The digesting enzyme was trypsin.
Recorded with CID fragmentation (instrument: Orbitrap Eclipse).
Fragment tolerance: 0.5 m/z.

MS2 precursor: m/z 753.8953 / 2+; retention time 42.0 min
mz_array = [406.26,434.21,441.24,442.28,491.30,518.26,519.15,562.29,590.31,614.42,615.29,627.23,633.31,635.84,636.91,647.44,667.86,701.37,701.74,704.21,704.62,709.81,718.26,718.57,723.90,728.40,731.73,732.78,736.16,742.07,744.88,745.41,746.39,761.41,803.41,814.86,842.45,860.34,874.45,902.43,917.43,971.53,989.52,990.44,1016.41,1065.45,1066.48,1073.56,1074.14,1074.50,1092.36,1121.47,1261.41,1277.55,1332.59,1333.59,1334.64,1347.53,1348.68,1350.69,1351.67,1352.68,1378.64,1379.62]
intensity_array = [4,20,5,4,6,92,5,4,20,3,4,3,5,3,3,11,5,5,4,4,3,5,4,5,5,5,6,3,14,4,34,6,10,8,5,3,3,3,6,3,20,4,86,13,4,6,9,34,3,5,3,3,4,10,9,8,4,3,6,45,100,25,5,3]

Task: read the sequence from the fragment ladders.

Precursor m/z 753.8953 at 2+ works out to 1505.776 Da neutral mass.

y series, reading in from the C-terminus, initial value water plus a proton (19.018):
y 518.26: +499.24 = a gap (residues unknown)
y 633.31: +115.05 = D
y 761.41: +128.10 = a gap consistent with Q, or A + G
y 860.34: +98.93 = V
y 917.43: +57.09 = G
y 1016.41: +98.98 = V
y 1073.56: +57.15 = G
Intact peptide (MH+) less the final y ion: 433.22 = E with the terminal +304.21

From the N-terminus, the b series, with one proton (1.007) as its origin:
b1 434.21: +433.20 = E with the terminal +304.21
b2 491.30: +57.09 = G
b3 590.31: +99.01 = V
b4 647.44: +57.13 = G
b5 746.39: +98.95 = V
b6 803.41: +57.02 = G
b7 874.45: +71.04 = A
b8 989.52: +115.07 = D
b 1332.59: +343.07 = a gap (residues unknown)
The whole peptide (MH+ - H2O) lies 156.18 above the last b ion, matching R

Reading, N- to C-terminus: [TMTpro]-EGVGVGAD[343.07 Da]R (unresolved stretches are given as masses).

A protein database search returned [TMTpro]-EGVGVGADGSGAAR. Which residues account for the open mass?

GSGAA accounts for the 343.07 gap (calc. 343.149).
Calculated mass 1505.776 Da; observed 1505.776 Da.

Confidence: 0.99
Annotation: 406.26: a1, 434.21: b1, 491.30: b2, 518.26: y6, 519.15: y6 isotope, 562.29: a3, 590.31: b3, 615.29: y7-H2O, 633.31: y7, 647.44: b4, 728.40: b5-H2O, 744.88: p-H2O++, 746.39: b5, 761.41: y9, 803.41: b6, 842.45: y10-H2O, 860.34: y10, 874.45: b7, 917.43: y11, 971.53: b8-H2O, 989.52: b8, 990.44: b8 isotope, 1016.41: y12, 1073.56: y13, 1332.59: b13, 1333.59: b13 isotope